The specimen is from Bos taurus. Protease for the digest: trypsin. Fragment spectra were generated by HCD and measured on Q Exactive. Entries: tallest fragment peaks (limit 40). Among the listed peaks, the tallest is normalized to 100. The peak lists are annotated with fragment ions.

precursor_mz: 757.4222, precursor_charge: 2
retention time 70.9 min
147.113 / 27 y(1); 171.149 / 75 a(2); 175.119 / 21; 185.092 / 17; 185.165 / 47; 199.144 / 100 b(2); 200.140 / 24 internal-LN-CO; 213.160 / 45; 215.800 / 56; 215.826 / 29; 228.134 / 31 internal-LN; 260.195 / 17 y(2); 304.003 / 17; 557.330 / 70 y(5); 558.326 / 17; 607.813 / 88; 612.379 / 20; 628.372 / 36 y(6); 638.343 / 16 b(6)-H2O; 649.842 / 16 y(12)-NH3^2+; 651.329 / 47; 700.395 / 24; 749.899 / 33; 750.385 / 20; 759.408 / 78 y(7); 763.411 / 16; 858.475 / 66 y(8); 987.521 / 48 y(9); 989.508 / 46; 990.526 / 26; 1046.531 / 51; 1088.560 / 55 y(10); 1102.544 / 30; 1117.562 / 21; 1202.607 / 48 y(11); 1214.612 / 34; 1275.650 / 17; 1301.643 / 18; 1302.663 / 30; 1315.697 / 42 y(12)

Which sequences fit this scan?
VVLNTEVMAPEAIK
Posterior probability: 99%
Alternative assignments: nothing close
Probably co-isolated: VLSPAGPEAQFELR [z=2] - y(1) 175.119, b(2) 213.160, y(6) 763.411, y(8) 989.508, y(9) 1046.531, y(10) 1117.562, y(11) 1214.612, y(12) 1301.643